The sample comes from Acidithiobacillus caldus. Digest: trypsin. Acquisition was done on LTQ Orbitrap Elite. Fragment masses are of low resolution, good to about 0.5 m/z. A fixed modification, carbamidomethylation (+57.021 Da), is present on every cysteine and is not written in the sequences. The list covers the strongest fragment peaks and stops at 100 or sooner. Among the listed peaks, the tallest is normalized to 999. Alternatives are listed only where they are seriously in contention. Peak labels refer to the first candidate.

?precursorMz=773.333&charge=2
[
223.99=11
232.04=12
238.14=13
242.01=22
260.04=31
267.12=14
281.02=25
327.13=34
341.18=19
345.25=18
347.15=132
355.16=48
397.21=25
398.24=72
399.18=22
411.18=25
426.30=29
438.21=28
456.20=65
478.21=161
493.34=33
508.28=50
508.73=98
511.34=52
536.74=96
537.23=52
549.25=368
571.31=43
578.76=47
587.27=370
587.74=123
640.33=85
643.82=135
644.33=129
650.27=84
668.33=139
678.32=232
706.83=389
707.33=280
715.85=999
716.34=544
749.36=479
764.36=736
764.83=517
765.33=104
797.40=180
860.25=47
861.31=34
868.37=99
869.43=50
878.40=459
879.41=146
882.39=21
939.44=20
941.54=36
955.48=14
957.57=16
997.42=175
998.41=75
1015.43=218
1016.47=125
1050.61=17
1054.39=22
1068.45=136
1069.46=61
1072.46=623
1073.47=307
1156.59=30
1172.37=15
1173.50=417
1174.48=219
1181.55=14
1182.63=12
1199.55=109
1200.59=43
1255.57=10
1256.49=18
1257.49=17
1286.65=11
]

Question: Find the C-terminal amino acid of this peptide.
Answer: Aspartate (D)

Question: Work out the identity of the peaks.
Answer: 347.15 (y(3)), 478.21 (y(4)), 549.25 (y(5)), 678.32 (y(6)), 749.36 (y(7)), 878.40 (y(8)), 1015.43 (y(9)), 508.28 (y(9)++), 1072.46 (y(10)), 536.74 (y(10)++), 1173.50 (y(11)), 587.27 (y(11)++), 643.82 (y(12)++), 715.85 (y(14)++), 260.04 (b(3)), 668.33 (b(7)), 797.40 (b(8)), 868.37 (b(9)), 997.42 (b(10)), 1068.45 (b(11)), 1199.55 (b(12)), 1256.49 (b(13)), 1054.39 (y(10)-H2O), 1156.59 (y(11)-NH3), 242.01 (b(3)-H2O), 355.16 (b(4)-H2O), 456.20 (b(5)-H2O), 650.27 (b(7)-H2O), 640.33 (a(7)), 706.83 (b(14)++ or y(14)-H2O++), 764.36 (parent-H2O++), 869.43 (b(9) M+1), 879.41 (y(8) M+1), 1016.47 (y(9) M+1), 1069.46 (b(11) M+1), 1073.47 (y(10) M+1), 1174.48 (y(11) M+1), 1200.59 (b(12) M+1), 1257.49 (b(13) M+1)

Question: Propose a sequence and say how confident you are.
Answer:
* DGSITGHEAEAMGRD (prob. 99%)

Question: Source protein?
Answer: Ferritin (BAE27_15605, A0A1E7Z0V5), residues 89 to 103.